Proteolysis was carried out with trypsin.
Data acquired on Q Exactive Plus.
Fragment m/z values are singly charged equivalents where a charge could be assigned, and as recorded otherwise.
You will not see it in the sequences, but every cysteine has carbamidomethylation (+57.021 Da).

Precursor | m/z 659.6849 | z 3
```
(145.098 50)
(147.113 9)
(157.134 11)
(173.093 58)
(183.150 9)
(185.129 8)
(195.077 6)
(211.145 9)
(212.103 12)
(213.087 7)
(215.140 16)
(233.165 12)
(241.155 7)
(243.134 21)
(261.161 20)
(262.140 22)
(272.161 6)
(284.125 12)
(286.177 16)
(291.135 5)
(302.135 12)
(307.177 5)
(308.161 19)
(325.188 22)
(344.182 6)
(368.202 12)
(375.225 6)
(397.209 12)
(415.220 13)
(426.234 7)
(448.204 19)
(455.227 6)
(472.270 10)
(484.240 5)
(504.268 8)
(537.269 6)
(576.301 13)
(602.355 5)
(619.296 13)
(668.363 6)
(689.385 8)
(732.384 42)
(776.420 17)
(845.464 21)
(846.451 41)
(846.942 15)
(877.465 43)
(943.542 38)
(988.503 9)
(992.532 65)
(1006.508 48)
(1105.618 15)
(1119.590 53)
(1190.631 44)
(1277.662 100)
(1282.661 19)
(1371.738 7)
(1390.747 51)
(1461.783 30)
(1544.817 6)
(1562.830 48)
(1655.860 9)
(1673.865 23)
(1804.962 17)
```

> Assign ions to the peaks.
m/z 147.11: y1
m/z 262.14: y2
m/z 448.20: y4
m/z 576.30: y5
m/z 689.39: y6
m/z 776.42: y7
m/z 877.47: y8
m/z 1006.51: y9
m/z 1119.59: y10
m/z 1190.63: y11
m/z 1277.66: y12
m/z 1390.75: y13
m/z 1461.78: y14
m/z 1562.83: y15
m/z 1804.96: y17
m/z 173.09: b2
m/z 286.18: b3
m/z 415.22: b4
m/z 988.50: y9-18
m/z 1544.82: y15-18
m/z 1673.87: y16-18
m/z 397.21: b4-18
m/z 145.10: a2
m/z 157.13: internal AI-28
m/z 185.13: internal AI
m/z 215.14: internal IE-28
m/z 243.13: internal IE
m/z 272.16: internal ALS
m/z 284.13: internal ETA-18
m/z 302.14: internal ETA
m/z 344.18: internal IET

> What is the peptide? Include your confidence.
#1 TAIETALSALETSLKGEDK (confident)

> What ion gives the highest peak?
m/z 1277.662 is identified as y12, representing the last 12 residues (SALETSLKGEDK), charge 1+.

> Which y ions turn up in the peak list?
y1, y2, y4, y5, y6, y7, y8, y9, y10, y11, y12, y13, y14, y15 and y17.

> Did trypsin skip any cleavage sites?
1, C-terminal to K15.

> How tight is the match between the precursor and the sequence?
Theoretical m/z = 659.6844, thus error = +0.8 ppm.